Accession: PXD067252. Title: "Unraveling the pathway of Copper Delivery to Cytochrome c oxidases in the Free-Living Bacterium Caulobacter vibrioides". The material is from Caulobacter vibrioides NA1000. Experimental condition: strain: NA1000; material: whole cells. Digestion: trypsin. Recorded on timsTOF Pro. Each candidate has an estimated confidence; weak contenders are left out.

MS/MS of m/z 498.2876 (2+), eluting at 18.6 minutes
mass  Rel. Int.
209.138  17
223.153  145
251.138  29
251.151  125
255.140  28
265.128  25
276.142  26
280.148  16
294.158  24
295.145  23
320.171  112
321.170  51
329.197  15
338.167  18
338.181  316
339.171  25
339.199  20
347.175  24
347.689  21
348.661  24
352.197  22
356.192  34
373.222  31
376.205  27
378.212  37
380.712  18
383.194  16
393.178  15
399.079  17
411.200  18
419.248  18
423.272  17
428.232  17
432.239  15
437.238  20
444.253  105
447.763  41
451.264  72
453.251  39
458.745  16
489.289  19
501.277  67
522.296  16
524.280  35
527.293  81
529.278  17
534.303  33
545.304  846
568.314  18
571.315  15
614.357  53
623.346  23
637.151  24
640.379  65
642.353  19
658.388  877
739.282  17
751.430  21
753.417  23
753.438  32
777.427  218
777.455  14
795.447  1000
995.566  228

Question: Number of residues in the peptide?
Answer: Its length is 9 residues.

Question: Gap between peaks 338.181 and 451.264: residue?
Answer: Here the gap is 113.083, a match for leucine or isoleucine (L/I) with its residue mass of 113.084.

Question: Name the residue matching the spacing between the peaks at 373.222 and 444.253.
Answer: The residue matching the gap of 71.031 is alanine (A), residue mass 71.037.

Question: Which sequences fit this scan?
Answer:
* TVHLTATPR	high, 99%

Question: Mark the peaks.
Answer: 223.153 int. HL-CO, 251.151 int. HL, 320.171 b(3)-H2O+, 338.181 b(3)+, 352.197 int. HLT, 356.192 y(3)-NH3+, 373.222 y(3)+, 423.272 a(4)+, 444.253 y(4)+, 447.763 y(8)++, 451.264 b(4)+, 489.289 p-H2O++, 527.293 y(5)-H2O+, 534.303 b(5)-H2O+, 545.304 y(5)+, 623.346 b(6)+, 640.379 y(6)-H2O+, 658.388 y(6)+, 777.427 y(7)-H2O+, 795.447 y(7)+, 995.566 p+

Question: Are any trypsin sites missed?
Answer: The peptide contains none.

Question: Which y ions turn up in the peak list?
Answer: y3, y4, y5, y6, y7 and y8.

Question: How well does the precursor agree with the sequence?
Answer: We calculate m/z 498.2853, so the error is +4.7 ppm.

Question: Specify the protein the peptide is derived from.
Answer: Metalloprotease MmpA (mmpA, Q9A710), residues 206 to 214.